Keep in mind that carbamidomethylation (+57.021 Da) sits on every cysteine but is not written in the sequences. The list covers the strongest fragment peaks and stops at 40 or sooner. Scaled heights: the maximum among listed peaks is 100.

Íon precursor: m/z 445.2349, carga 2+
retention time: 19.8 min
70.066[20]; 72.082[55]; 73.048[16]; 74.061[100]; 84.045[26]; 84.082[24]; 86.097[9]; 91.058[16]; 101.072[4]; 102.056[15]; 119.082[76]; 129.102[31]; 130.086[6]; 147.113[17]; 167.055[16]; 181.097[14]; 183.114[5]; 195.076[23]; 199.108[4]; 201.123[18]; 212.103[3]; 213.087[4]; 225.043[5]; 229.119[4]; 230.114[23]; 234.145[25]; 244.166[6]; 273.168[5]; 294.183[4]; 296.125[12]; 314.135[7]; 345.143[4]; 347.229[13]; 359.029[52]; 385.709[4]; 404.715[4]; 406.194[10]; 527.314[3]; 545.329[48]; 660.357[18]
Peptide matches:
#1 TQDPTLSK	confident, 99%
Chemical formula: C37H64N10O15
Monoisotopic mass: 888.4553 Da
Mass error: -0.0 ppm
Bond coverage: 5 of 7
Organism: Leishmania mexicana
Observed mass: 888.455 Da
Assigned peaks:
m/z 70.07: immonium P
m/z 74.06: a1
m/z 84.05: immonium Q-17
m/z 84.08: immonium K-17
m/z 86.10: immonium L/I
m/z 101.07: immonium Q
m/z 129.10: y1-18
m/z 130.09: y1-17
m/z 147.11: y1
m/z 181.10: PT-18 internal
m/z 183.11: LS-18 internal
m/z 199.11: PT internal
m/z 201.12: LS internal
m/z 212.10: b2-18
m/z 213.09: b2-17
m/z 230.11: b2
m/z 234.15: y2
m/z 273.17: y5(2+)
m/z 296.13: DPT-18 internal
m/z 314.14: DPT internal
m/z 345.14: b3
m/z 347.23: y3
m/z 385.71: y7-18(2+)
m/z 527.31: y5-18
m/z 545.33: y5
m/z 660.36: y6

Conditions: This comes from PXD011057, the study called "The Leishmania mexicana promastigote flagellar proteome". Sample species: Leishmania mexicana MHOM/GT/2001/U1103. The sample: run type: fraction series; time: promastigote stage; material: deflagellated cell bodies; extract: detergent-soluble (1% octylglucoside supernatant); fraction: gel slice 3. The peptides result from digestion with trypsin. Instrument for these spectra: Q Exactive.